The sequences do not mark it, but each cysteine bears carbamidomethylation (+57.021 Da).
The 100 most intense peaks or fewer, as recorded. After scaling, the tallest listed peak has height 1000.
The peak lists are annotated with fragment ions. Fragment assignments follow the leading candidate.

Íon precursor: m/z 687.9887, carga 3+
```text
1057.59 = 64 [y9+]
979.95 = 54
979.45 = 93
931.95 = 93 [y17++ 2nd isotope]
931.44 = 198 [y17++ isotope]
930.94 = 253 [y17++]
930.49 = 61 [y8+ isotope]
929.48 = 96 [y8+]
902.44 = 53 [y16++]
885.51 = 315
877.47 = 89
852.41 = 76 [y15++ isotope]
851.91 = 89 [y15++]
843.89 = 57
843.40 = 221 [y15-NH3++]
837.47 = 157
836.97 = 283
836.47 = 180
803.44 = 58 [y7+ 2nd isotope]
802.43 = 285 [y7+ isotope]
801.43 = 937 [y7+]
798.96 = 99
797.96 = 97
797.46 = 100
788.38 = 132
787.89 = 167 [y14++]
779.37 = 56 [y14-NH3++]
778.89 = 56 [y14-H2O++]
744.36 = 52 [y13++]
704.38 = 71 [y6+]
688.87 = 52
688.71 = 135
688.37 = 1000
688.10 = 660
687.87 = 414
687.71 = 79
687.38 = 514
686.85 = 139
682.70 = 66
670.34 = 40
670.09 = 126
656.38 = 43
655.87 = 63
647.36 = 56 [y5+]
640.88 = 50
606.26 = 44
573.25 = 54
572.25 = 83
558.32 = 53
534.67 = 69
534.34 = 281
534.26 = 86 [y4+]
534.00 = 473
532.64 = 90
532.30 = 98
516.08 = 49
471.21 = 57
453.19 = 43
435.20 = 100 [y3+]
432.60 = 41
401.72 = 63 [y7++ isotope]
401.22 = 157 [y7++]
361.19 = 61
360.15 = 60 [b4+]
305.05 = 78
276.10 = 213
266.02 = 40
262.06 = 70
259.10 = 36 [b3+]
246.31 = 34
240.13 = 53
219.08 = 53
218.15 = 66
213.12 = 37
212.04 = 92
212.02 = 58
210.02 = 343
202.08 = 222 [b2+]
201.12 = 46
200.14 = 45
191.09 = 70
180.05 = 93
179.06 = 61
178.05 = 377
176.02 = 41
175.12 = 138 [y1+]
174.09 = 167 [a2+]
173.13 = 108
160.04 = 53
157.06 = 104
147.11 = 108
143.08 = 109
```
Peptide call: NSGTQSDGEEKQPGLVMER
Confidence: 99%
Competing matches: -
Modified residues: none; Elemental formula: C82H136N26O34S; Calculated mass: 2060.9433 Da; Precursor error: +0.5 ppm; Bonds covered: 13 of 18; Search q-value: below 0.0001; From protein: LLGL scribble cell polarity complex component 2 (LLGL2, Q6P1M3); Taxon: Homo sapiens; Precursor neutral mass: 2060.944 Da

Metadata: The study's record names Homo sapiens and Mus musculus. Peptides were generated by digestion with trypsin. Mass spectrometer: Q Exactive.